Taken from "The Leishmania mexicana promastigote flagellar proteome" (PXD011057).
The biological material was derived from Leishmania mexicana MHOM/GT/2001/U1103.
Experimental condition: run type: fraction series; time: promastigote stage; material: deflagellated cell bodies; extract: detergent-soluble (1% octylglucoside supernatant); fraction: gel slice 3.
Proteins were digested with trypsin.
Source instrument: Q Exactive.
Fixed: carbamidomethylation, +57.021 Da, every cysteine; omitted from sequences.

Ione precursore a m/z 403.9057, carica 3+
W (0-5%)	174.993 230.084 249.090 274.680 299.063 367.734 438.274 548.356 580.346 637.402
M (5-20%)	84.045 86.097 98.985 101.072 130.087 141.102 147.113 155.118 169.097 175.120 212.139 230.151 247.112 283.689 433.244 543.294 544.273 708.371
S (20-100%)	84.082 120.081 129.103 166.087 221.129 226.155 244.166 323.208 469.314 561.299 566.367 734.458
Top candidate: VM(ox)TKPAPPKPK
Estimated probability: 99%
Modifications: oxidation on M2
Calculated monoisotopic mass: 1208.6951 Da
Precursor mass error: +0.1 ppm
Explained intensity: 64%
Bonds covered: 7 of 10
Protein: Heat shock protein (LMXM_18_1370, E9ARS1)
Protein positions: 770-780
Precursor neutral mass: 1208.695 Da
Fragment annotation: 129.10 y1-H2O; 244.17 y2; 566.37 y5; 226.16 y2-H2O; 323.21 int. PPK; 84.08 imm. K-NH3; 469.31 y4; 734.46 y7; 147.11 y1; 247.11 b2; 283.69 y5^2+; 130.09 y1-NH3; 580.35 b6-CH4SO; 367.73 y7^2+; 637.40 y6